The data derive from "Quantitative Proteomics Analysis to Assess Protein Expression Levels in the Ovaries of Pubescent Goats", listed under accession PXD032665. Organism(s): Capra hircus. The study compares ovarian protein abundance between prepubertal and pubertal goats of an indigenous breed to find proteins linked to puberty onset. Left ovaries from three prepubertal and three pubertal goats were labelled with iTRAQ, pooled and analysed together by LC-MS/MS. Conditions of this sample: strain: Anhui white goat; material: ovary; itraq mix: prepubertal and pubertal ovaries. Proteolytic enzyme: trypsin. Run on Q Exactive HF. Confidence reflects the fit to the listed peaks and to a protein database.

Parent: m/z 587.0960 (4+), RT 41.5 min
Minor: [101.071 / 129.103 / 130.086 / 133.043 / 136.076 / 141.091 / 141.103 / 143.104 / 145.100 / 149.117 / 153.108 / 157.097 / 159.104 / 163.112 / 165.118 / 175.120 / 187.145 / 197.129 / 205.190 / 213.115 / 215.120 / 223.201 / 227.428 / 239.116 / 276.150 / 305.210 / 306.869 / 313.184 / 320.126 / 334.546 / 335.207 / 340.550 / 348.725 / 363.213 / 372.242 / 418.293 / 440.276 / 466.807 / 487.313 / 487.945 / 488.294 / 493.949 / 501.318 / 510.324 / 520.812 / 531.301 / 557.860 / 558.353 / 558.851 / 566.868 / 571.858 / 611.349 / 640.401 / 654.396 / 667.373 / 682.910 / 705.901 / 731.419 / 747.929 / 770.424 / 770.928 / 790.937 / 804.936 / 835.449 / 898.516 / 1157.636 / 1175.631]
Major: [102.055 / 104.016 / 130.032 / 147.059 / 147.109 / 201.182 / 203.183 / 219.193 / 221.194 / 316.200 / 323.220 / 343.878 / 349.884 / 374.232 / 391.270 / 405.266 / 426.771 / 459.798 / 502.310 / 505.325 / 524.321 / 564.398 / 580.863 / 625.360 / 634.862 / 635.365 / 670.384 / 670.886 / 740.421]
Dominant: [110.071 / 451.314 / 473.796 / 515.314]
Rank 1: (itraq8)-K(itraq8)DSTLDAAEEIIK(itraq8) [90%]
Modified residues: an iTRAQ 8-plex tag on the N-terminus, an iTRAQ 8-plex tag on K1 and an iTRAQ 8-plex tag on K13
Elemental formula: C82[13C]21H177N24[15N]3O33
Calculated mass: 2344.3618 Da
Error: -2.9 ppm
From protein: Kynurenine--oxoglutarate transaminase 3 (KYAT3, A0A452FC56)
Protein positions: 457-469
Taxon: Capra hircus
Neutral mass: 2344.355 Da
Order not fixed by the main ion series: S3-T4, L5-D6, E10-I11
Annotation: 102.055 imm(E) | 305.210 tag ion | 426.771 b2(2+) | 451.314 y1 | 520.812 b4(2+) | 564.398 y2 | 634.862 b6(2+) | 670.384 b7(2+) | 670.886 b7(2+) M+1 | 705.901 b8(2+) | 770.424 b9(2+) | 770.928 b9(2+) M+1 | 804.936 y12(2+) | 1175.631 y8-NH3